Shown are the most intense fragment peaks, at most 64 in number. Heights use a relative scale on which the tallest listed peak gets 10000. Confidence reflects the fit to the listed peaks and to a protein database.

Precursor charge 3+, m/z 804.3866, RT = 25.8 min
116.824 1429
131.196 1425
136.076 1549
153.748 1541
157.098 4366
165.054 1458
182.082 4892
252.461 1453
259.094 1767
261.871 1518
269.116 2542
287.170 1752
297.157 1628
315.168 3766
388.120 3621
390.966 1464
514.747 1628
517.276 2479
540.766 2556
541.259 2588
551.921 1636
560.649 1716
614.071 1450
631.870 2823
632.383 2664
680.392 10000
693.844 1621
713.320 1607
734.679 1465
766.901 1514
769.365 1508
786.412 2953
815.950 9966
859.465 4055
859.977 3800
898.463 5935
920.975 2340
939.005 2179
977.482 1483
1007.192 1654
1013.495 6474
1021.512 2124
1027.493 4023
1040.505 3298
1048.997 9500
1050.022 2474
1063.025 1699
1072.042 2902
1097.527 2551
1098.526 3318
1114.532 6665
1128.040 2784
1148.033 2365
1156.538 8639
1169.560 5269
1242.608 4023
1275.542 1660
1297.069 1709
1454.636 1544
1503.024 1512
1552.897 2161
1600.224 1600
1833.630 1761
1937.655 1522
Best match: VGGTPSREQDAAQTDGLRTTTSY - high, 99%
Elemental formula: C98H159N31O40 | Calculated monoisotopic mass: 2410.1361 Da | Error: +0.8 ppm | Backbone bonds with an ion: 12 of 22 | Protein: Synaptopodin-2 (SYNPO2, Q9UMS6) | Species: Homo sapiens | Precursor neutral mass: 2410.138 Da | Stretches of unproven order: G3-T4, P5-D10, G16-T20
Fragment annotation:
ion	m/z
y19++	1048.997
y22++	1156.538
y10	1114.532
y9	1013.495
y8	898.463
b12	1169.560
y1	182.082
b2	157.098
b10	1027.493
y11	1242.608
b4	315.168
b11	1098.526
b21++	1072.042
y21++	1128.040
b11-NH3++	541.259
b11-H2O++	540.766
y10-NH3	1097.527
y2	269.116
y22-NH3++	1148.033
b20++	1021.512
b21-H2O++	1063.025
b4-H2O	297.157
imm(Y)	136.076

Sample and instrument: Species: Homo sapiens. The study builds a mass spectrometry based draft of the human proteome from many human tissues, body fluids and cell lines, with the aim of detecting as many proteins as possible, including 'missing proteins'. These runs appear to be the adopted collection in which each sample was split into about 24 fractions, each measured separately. Ions fragmented via HCD.